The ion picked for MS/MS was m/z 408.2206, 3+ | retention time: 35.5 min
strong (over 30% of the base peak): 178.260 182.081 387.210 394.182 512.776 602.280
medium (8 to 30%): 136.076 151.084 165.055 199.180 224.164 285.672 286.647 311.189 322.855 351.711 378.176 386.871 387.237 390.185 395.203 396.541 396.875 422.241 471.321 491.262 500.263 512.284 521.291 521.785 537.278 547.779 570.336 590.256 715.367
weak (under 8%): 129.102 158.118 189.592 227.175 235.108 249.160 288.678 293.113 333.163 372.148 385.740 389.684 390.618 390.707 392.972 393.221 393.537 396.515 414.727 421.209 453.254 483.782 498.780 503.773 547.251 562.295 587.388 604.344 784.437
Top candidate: KEHLLKYEY [confident]
Elemental formula: C58H87N13O16; Mass error: +0.5 ppm; Bond coverage: 5 of 8; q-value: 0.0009; Source protein: WD repeat-containing protein 1 (WDR1, O75083); Location: 90-98; Order not shown by the fragments: E2-H3, K6-E8
Marked peaks: imm. Y = 136.076, y1 = 182.081, b3-NH3 2+ = 189.592, y2-H2O = 293.113, b5 2+ = 311.189, b3-NH3 = 378.176, b3 = 395.203, y6 2+ = 414.727, internal KYE = 421.209, b4-NH3 = 491.262, b8-H2O 2+ = 512.284, b8-NH3 2+ = 512.776, b8 2+ = 521.291, y8 2+ = 547.779, y4 = 602.280, b5-NH3 = 604.344, y5 = 715.367

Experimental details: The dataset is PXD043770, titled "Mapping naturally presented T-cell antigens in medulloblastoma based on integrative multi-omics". This sample is of Homo sapiens origin. Conditions of this sample: material: brain tumor tissue; clinical group: medulloblastoma; extract: HLA class I immunoprecipitation (W6/32). No protease step here; the peptides were measured undigested. MS instrument: Orbitrap Fusion Lumos | fragmentation: CID.